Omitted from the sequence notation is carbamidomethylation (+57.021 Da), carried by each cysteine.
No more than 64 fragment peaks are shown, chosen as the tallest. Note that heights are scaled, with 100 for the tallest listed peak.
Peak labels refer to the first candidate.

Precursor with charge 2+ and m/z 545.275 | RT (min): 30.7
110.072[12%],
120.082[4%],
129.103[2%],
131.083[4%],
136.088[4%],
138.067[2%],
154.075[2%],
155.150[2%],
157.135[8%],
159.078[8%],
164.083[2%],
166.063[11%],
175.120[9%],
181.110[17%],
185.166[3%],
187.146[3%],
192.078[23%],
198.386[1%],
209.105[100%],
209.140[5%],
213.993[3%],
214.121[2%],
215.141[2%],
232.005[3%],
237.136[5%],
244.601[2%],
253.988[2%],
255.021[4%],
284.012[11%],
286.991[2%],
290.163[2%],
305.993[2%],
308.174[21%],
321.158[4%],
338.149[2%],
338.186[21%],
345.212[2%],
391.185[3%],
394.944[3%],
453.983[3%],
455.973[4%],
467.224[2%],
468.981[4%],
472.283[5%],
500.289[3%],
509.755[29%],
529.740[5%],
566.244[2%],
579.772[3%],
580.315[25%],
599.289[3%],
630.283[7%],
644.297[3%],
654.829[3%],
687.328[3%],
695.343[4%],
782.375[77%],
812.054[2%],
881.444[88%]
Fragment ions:
mz,ion
110.072,immonium H
175.120,y1
181.110,a2
209.105,b2
209.140,internal HV-CO
237.136,internal HV
290.163,b3-H2O
308.174,b3
321.158,y2-NH3
338.186,y2
467.224,y3
509.755,y8++
580.315,y4
695.343,y5
782.375,y6
881.444,y7
Peptide matches:
  AHVSDLEYR, very strong
Chemical formula: C47H72N14O16
Intensity explained: 71%
From protein: KAT8 regulatory NSL complex subunit 1 (KANSL1, Q7Z3B3)
Position in protein: 454-462
Residues whose order the peaks leave open: none

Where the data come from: Taxon: Homo sapiens. The peptide ions were fragmented by HCD.